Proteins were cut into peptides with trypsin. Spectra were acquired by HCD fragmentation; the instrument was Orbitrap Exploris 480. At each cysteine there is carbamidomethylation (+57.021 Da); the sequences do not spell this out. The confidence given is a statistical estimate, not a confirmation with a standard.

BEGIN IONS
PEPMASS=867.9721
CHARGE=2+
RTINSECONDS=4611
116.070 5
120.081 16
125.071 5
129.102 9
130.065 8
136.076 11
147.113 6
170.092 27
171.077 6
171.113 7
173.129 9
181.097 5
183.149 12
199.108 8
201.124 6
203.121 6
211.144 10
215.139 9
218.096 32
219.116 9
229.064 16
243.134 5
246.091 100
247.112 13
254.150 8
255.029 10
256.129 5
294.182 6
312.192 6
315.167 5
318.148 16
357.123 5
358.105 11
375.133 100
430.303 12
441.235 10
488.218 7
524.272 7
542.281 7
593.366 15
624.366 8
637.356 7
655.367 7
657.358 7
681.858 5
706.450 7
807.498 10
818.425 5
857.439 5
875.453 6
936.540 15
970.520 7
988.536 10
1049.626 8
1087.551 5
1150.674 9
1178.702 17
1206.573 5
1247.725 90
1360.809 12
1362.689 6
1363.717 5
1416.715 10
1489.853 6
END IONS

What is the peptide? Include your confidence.
NMELPTIETLYGLIK (secure)

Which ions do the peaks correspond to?
147.113 (y1); 430.303 (y4); 593.366 (y5); 706.450 (y6); 807.498 (y7); 936.540 (y8); 1049.626 (y9); 1150.674 (y10); 1247.725 (y11); 624.366 (y11++); 1360.809 (y12); 1489.853 (y13); 246.091 (b2); 375.133 (b3); 488.218 (b4); 129.102 (y1-H2O); 229.064 (b2-NH3); 357.123 (b3-H2O); 358.105 (b3-NH3); 218.096 (a2); 171.113 (GL internal); 181.097 (PT-H2O internal); 183.149 (LP-CO internal); 199.108 (PT internal); 211.144 (LP internal); 215.139 (TI internal); 243.134 (EL internal); 294.182 (LPT-H2O internal); 312.192 (LPT internal); 441.235 (ELPT internal); 542.281 (PTIET internal); 655.367 (PTIETL internal); 136.076 (Imm-Y)

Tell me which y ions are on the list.
y1, y4, y5, y6, y7, y8, y9, y10, y11, y12 and y13.

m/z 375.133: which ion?
m/z 375.133 is assigned as b3, that is, the first 3 residues (NME), charge 1+.

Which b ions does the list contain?
b2, b3 and b4.